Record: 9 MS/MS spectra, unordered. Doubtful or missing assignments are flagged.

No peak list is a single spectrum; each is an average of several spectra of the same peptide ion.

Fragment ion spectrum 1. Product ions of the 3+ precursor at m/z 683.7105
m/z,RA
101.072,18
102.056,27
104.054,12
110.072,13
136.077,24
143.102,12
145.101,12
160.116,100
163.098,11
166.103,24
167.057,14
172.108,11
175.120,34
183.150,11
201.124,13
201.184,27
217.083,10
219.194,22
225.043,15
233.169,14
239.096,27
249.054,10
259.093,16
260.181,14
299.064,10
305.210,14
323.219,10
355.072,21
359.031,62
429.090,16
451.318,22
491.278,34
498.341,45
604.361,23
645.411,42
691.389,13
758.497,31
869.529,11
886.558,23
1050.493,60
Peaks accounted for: y1 = 175.120, y4 = 498.341, y5 = 645.411, y6 = 758.497, y7 = 886.558, b2 = 491.278, b3 = 604.361, b4 = 691.389, b7 = 1050.493, y7-NH3 = 869.529, Q immonium = 101.072, E immonium = 102.056, tag ion = 305.210
Possible peptides:
* (+304.21)-GELSEDDIQLFPLLR (0.99)
Bond coverage: 9 of 14
Species: Escherichia coli

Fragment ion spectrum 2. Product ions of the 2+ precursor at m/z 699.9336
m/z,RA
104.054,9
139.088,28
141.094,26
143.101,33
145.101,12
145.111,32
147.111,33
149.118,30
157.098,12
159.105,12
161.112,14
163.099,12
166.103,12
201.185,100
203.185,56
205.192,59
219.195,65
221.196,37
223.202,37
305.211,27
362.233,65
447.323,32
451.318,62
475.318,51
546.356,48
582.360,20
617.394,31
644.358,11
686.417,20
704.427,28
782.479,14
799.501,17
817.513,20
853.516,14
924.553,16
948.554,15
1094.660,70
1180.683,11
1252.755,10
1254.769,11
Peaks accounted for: y1 = 451.318, y2 = 582.360, y4 = 782.479, y5 = 853.516, y6 = 924.553, b1 = 362.233, b2 = 475.318, b3 = 546.356, b4 = 617.394, b5 = 704.427, b6 = 817.513, b7 = 948.554, b5-H2O = 686.417, b6-H2O = 799.501, a2 = 447.323, M immonium = 104.054, tag ion = 305.211
Possible peptides:
* (+304.21)-GLAASLMK(+304.21) (0.99)
Bond coverage: 7 of 7
Species: Escherichia coli

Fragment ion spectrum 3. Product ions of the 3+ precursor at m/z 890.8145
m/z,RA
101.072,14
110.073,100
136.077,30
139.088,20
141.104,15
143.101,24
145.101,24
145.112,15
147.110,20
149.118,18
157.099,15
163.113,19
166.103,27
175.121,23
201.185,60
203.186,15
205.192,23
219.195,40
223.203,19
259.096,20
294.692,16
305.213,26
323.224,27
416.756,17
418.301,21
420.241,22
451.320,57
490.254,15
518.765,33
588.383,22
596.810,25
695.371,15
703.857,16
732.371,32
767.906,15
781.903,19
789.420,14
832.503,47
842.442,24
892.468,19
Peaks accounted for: y1 = 451.320, y2 = 588.383, y2++ = 294.692, y4 = 832.503, y4++ = 416.756, b1 = 420.241, b3 = 695.371, b4 = 842.442, b5++ = 490.254, b6++ = 518.765, b8++ = 596.810, b10++ = 703.857, b11++ = 732.371, b12++ = 781.903, int. GV = 157.099, Q immonium = 101.072, H immonium = 110.073, Y immonium = 136.077, tag ion = 305.213
Possible peptides:
* (+304.21)-DQFFHGVGVDGVYLPFHK(+304.21) (0.99)
Bond coverage: 12 of 17
Species: Escherichia coli

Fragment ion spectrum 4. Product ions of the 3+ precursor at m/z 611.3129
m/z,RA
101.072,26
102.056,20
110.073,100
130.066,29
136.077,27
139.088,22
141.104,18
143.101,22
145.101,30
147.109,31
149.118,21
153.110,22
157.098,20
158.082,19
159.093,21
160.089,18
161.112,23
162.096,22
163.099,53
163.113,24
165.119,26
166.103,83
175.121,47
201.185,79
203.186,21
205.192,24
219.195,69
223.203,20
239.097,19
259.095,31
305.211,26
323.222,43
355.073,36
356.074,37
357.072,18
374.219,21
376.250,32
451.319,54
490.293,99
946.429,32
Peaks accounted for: y1 = 175.121, y3 = 374.219, y8 = 946.429, b1 = 376.250, b2 = 490.293, Q immonium = 101.072, E immonium = 102.056, W immonium = 159.093, tag ion = 305.211
Possible peptides:
* (+304.21)-ANPWLAEQEDQAR (0.90)
Bond coverage: 5 of 12
Species: Escherichia coli

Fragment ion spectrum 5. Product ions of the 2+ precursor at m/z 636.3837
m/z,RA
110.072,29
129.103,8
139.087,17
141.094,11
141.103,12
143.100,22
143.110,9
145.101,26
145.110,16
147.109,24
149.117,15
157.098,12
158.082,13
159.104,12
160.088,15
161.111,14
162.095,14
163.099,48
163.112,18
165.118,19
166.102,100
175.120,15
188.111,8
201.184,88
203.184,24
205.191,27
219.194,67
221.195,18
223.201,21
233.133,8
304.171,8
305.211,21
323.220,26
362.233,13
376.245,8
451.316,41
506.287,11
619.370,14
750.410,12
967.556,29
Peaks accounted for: y1 = 451.316, b1 = 362.233, b3 = 506.287, b4 = 619.370, b5 = 750.410, tag ion = 305.211
Possible peptides:
* (+304.21)-GGSIMAK(+304.21) (0.90)
Bond coverage: 5 of 6
Species: Escherichia coli

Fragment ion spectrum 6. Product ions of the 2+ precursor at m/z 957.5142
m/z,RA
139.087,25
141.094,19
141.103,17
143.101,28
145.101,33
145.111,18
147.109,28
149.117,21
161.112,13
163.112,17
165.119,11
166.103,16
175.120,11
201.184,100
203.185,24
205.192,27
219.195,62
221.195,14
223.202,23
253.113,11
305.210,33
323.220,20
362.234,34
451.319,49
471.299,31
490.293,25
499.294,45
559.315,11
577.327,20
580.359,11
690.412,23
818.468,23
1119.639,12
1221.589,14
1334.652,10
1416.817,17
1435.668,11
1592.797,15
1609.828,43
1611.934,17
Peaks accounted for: y1 = 451.319, y2 = 580.359, b1 = 362.234, b2 = 490.293, b3 = 577.327, b4 = 690.412, b5 = 818.468, b8 = 1221.589, b9 = 1334.652, b3-H2O = 559.315, tag ion = 305.210
Possible peptides:
* (+304.21)-GQSLQC(+57.02)NELEK(+304.21) (0.99)
Bond coverage: 8 of 10

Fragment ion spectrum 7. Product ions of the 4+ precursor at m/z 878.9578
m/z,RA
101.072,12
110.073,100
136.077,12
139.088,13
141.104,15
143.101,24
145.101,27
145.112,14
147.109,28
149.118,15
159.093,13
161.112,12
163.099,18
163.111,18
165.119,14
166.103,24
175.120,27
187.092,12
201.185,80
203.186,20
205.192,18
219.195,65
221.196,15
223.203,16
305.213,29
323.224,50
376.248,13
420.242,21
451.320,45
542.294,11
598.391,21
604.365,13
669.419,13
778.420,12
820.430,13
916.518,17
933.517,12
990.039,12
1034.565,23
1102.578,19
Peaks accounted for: y1 = 451.320, y2 = 598.391, y3 = 669.419, b1 = 420.242, b3 = 604.365, b13++ = 990.039, Q immonium = 101.072, tag ion = 305.213
Possible peptides:
* (+304.21)-DAIATVNK(+304.21)QEDANFSNN(+0.98)AMAEAFK(+304.21) (0.30)
* (+304.21)-DAIATVNK(+304.21)QEDANFSN(+0.98)NAMAEAFK(+304.21) (0.30)
* (+304.21)-DAIATVN(+0.98)K(+304.21)QEDANFSNNAMAEAFK(+304.21) (0.20)
* (+304.21)-DAIATVNK(+304.21)QEDAN(+0.98)FSNNAMAEAFK(+304.21) (0.05)
Species: Escherichia coli

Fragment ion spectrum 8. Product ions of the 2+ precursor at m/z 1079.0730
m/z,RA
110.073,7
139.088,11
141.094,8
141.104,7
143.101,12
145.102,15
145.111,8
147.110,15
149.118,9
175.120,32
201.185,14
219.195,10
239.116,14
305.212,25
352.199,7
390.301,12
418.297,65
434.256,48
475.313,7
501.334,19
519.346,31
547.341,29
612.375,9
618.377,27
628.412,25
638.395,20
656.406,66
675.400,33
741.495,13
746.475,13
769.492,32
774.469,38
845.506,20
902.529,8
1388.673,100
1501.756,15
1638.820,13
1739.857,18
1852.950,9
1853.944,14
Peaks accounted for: y1 = 175.120, y12 = 1388.673, y13 = 1501.756, y14 = 1638.820, y15 = 1739.857, b1 = 418.297, b2 = 519.346, b3 = 656.406, b4 = 769.492, b2-H2O = 501.334, b3-H2O = 638.395, a1 = 390.301, a3 = 628.412, a4 = 741.495, int. TH = 239.116, int. THI = 352.199, H immonium = 110.073, tag ion = 305.212
Possible peptides:
* (+304.21)-ITHIPTGIVTQC(+57.02)QNDR (0.90)
Bond coverage: 5 of 15
Species: Escherichia coli

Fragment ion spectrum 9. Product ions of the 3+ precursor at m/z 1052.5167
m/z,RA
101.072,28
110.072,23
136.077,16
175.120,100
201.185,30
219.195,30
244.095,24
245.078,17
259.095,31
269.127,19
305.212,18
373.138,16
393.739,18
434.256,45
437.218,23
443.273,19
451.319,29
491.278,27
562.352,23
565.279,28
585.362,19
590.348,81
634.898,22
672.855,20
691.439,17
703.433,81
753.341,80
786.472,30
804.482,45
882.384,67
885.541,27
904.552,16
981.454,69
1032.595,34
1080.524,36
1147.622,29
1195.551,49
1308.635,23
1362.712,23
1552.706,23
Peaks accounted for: y1 = 175.120, y3 = 437.218, y4 = 565.279, y6 = 753.341, y7 = 882.384, y8 = 981.454, y9 = 1080.524, y10 = 1195.551, y11 = 1308.635, y13 = 1552.706, b1 = 434.256, b2 = 491.278, b3 = 590.348, b4 = 703.433, b5 = 804.482, b7 = 1032.595, b8 = 1147.622, b11 = 1362.712, b5-H2O = 786.472, b6-H2O = 885.541, a3 = 562.352, int. QD = 244.095, int. ED = 245.078, int. QDE = 373.138, Q immonium = 101.072, tag ion = 305.212
Possible peptides:
* (+304.21)-EGVITVEDGTGLQDELDVVEGMQFDR (0.99)
Bond coverage: 18 of 25
Species: Escherichia coli

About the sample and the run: The sample under study is from Escherichia coli. The technique used to fragment the peptides was HCD.